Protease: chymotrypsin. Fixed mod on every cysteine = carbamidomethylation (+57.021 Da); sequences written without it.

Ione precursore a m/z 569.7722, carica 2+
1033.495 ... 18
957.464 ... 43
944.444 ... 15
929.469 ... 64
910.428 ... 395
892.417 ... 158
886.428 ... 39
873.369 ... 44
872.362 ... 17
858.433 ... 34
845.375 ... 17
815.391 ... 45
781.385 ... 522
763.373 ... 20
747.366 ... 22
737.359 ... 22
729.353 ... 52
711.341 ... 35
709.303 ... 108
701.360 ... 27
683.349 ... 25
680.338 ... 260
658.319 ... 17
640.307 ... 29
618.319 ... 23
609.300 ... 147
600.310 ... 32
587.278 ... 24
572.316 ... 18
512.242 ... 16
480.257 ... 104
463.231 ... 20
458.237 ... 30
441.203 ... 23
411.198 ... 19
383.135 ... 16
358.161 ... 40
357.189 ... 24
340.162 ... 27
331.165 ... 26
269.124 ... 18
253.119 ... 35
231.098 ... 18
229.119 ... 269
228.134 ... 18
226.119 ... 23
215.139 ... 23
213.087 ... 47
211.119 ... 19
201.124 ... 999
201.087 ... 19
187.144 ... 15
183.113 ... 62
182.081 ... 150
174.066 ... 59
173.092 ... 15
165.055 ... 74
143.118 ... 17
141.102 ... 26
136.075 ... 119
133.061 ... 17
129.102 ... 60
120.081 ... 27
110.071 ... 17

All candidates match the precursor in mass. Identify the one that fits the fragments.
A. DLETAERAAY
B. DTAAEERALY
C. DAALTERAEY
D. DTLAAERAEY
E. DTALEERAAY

Choose A, DLETAERAAY. b and y ions matched to peaks: 12 for A, 2 for B, 2 for C, 2 for D and 7 for E.

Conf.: 99%
Assigned peaks: immonium Y = 136.075; TA internal = 173.092; y_1 = 182.081; AE internal = 201.087; a_2 = 201.124; ET-H2O internal = 213.087; b_2 = 229.119; ET internal = 231.098; y_2 = 253.119; AER internal = 357.189; b_3 = 358.161; b_4-H2O = 441.203; TAER internal = 458.237; y_4-NH3 = 463.231; y_4 = 480.257; y_5 = 609.300; y_6 = 680.338; y_7-H2O = 763.373; y_7 = 781.385; b_7 = 815.391; a_8 = 858.433; b_8 = 886.428; y_8-H2O = 892.417; y_8 = 910.428; a_9 = 929.469; b_9 = 957.464